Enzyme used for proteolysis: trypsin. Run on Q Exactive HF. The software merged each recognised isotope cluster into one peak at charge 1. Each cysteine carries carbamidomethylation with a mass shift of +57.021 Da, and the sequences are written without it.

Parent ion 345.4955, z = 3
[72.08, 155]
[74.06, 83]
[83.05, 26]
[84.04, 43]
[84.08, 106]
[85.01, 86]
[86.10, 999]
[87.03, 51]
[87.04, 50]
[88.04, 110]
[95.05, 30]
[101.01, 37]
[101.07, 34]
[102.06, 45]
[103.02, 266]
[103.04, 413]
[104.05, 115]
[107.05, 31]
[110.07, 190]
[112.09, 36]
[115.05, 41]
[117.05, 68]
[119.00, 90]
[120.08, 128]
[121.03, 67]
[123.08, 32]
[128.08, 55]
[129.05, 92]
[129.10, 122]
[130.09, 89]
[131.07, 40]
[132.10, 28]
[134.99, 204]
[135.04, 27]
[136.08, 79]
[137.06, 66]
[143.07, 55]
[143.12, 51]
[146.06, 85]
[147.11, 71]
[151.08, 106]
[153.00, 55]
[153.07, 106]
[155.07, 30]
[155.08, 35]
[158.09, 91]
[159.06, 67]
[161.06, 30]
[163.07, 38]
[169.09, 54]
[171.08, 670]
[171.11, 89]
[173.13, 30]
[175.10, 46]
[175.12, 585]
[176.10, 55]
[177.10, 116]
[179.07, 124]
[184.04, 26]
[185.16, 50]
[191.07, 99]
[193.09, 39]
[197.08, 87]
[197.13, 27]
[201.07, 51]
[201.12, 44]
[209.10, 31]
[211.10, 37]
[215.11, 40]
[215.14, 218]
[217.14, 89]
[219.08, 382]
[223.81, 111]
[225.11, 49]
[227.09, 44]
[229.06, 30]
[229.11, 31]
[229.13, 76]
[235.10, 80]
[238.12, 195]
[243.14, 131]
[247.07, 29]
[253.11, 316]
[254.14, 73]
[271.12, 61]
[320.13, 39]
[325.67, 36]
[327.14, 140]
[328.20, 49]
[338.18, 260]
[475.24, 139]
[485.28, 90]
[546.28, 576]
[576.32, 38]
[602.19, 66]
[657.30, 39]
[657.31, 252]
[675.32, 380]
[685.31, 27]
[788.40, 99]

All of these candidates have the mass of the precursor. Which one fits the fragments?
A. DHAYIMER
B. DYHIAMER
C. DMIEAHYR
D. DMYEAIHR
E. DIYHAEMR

Answer: C
Matched ions (b and y): 1 for A, 1 for B, 8 for C, 3 for D and 1 for E.

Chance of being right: 99%
Fragment annotation:
ion	m/z
Imm-E-H2O	84.04
Imm-L/I	86.10
a1	88.04
Imm-E	102.06
Imm-M	104.05
Imm-H	110.07
Imm-R-NH3	112.09
Imm-Y	136.08
y1-NH3	158.09
y1	175.12
a2	219.08
b2-H2O	229.06
y3++	238.12
b2	247.07
y2	338.18
y3	475.24
y4	546.28
y5-H2O	657.31
y5	675.32
y6	788.40